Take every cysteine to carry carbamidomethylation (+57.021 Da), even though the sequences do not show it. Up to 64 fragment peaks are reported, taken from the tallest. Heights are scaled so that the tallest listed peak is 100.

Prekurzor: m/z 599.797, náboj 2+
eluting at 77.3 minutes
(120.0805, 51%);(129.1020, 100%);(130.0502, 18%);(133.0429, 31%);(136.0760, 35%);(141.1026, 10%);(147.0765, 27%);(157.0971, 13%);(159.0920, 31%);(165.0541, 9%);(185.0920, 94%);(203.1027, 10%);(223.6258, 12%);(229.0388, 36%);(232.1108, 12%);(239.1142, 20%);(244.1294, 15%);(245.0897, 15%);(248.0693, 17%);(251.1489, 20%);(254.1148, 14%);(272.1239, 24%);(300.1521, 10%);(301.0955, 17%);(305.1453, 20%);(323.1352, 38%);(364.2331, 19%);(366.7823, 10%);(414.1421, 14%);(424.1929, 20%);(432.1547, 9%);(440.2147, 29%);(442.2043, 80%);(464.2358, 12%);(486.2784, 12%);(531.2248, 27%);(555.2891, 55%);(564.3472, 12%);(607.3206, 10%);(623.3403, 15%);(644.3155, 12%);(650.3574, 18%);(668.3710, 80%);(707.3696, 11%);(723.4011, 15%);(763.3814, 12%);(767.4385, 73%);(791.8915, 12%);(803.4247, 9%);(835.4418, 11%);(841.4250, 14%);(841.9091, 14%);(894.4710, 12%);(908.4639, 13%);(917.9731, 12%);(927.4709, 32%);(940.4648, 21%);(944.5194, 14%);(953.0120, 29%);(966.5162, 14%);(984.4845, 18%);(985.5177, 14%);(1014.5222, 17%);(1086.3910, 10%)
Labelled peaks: 185.0920 [b2] | 442.2043 [y4] | 668.3710 [y6] | 767.4385 [y7] | 555.2891 [y5] | 927.4709 [y8] | 133.0429 [imm(C(cam))] | 531.2248 [b5] | 147.0765 [y1] | 272.1239 [b3] | 251.1489 [internal LH] | 239.1142 [internal HT] | 305.1453 [y3] | 424.1929 [y4-18] | 364.2331 [internal LLH] | 650.3574 [y6-18] | 130.0502 [y1-17] | 248.0693 [internal SC] | 244.1294 [a3] | 254.1148 [b3-18] | 414.1421 [b4-18] | 157.0971 [a2] | 464.2358 [y8(2+)] | 432.1547 [b4]
Best candidate: (ac)-AASCVLLHTGQ (high, 99%)
PTMs: acetylation on the N-terminus | Share of listed intensity explained: 50% | Bonds covered: 8 of 10 | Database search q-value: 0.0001 | From protein: Aldo-keto reductase family 1 member A1 (AKR1A1, P14550) | Protein positions: 2-12 | Species: Homo sapiens

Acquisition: Organism of origin: Homo sapiens. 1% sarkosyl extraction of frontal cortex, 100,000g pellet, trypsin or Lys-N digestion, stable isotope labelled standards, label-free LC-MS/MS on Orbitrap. The sample: material: frontal cortex; clinical group: Alzheimer's disease. The protease used was Lys-N. Setup: Orbitrap Eclipse, HCD.